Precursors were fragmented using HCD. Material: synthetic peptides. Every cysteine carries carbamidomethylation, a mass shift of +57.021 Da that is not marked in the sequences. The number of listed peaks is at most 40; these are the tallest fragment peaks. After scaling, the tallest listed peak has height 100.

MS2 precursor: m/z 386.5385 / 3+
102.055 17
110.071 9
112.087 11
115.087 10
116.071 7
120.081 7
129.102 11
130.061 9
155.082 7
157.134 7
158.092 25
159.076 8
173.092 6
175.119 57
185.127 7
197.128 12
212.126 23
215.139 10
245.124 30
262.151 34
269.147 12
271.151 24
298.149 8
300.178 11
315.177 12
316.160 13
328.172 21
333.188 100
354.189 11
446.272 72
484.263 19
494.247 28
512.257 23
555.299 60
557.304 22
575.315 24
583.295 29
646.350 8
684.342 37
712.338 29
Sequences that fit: {"GGRGPSAELASR": 0.99}
Modifications: none; Backbone bonds with an ion: 8 of 11; Order not fixed by the main ion series: G1-R3, P5-S6
Peak labels:
y(3)+: 333.188
y(4)+: 446.272
a(7)+: 555.299
y(1)+: 175.119
a(8)+: 684.342
y(2)+: 262.151
y(2)-NH3+: 245.124
b(7)+: 583.295
b(8)+: 712.338
b(6)-H2O+: 494.247
y(1)-NH3+: 158.092
y(5)+: 575.315
b(3)+: 271.151
b(6)+: 512.257
y(5)-H2O+: 557.304
b(4)+: 328.172
a(6)+: 484.263
Imm-E: 102.055
y(3)-NH3+: 316.160
y(3)-H2O+: 315.177
Imm-R-NH3: 112.087
a(4)+: 300.178
int(SA): 159.076
y(6)+: 646.350
int(GP): 155.082
int(LA-CO): 157.134
int(LA): 185.127